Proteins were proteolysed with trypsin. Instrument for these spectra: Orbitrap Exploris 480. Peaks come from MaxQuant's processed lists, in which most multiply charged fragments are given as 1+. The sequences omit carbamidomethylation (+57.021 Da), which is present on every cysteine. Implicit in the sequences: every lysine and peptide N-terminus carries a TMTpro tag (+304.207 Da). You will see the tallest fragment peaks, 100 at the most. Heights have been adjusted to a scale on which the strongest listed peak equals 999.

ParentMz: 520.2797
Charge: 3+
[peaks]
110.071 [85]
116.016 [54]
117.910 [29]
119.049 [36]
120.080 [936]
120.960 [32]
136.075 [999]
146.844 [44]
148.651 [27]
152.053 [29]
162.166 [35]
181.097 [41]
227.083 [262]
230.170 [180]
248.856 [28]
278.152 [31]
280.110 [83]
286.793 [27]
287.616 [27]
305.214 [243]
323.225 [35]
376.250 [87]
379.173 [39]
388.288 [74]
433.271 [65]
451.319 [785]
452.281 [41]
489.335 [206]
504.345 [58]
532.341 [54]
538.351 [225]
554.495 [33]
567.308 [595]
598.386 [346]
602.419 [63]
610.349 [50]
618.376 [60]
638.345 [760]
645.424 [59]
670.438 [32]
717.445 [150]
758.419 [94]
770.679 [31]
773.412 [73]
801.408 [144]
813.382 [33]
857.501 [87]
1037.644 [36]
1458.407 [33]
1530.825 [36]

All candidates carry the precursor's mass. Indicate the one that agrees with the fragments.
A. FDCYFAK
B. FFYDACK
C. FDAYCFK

The answer is C. Matched b and y ions stand at 3 for A, 2 for B and 7 for C.

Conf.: near certain
Fragment annotation: 120.080 (imm(F)), 136.075 (imm(Y)), 305.214 (cleaved tag), 451.319 (y1), 452.281 (b1), 567.308 (b2), 598.386 (y2), 610.349 (a3), 638.345 (b3), 758.419 (y3), 773.412 (a4), 801.408 (b4)